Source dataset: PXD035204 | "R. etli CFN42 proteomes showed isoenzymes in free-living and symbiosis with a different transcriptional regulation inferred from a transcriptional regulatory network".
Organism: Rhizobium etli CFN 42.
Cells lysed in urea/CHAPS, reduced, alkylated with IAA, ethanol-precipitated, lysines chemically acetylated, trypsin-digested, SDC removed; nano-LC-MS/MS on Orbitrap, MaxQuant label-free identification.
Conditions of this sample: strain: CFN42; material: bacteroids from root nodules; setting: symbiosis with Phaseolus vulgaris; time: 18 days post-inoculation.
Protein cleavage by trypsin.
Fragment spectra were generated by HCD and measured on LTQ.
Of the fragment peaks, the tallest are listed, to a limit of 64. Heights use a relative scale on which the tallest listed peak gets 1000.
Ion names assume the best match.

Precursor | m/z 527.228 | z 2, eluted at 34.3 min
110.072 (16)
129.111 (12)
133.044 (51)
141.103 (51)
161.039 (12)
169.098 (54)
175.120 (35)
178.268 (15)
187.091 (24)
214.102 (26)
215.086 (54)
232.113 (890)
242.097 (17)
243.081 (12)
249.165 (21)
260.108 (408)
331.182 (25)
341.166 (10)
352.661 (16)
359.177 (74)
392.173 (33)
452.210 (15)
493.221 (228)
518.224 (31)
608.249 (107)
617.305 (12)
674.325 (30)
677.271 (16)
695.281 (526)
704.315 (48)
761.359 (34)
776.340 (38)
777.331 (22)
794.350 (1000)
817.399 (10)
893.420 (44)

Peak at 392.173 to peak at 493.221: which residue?
Here the gap is 101.048, a match for threonine (T) with its residue mass of 101.048.

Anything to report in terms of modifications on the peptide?
Yes, the peptide has carbamidomethylation on C1 and carbamidomethylation on C8.

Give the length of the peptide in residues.
Peptide length = 9 residues.

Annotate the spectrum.
y1+ at 175.120, y3+ at 392.173, y4+ at 493.221, y5+ at 608.249, y6+ at 695.281, y7+ at 794.350, y8+ at 893.420, b2+ at 260.108, b3+ at 359.177, y6-H2O+ at 677.271, y7-H2O+ at 776.340, b2-H2O+ at 242.097, b3-H2O+ at 341.166, a1+ at 133.044, a2+ at 232.113, a3+ at 331.182, prec-H2O++ at 518.224

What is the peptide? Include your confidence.
#1 C[Carbamidomethyl]VVSDTGC[Carbamidomethyl]R, 99%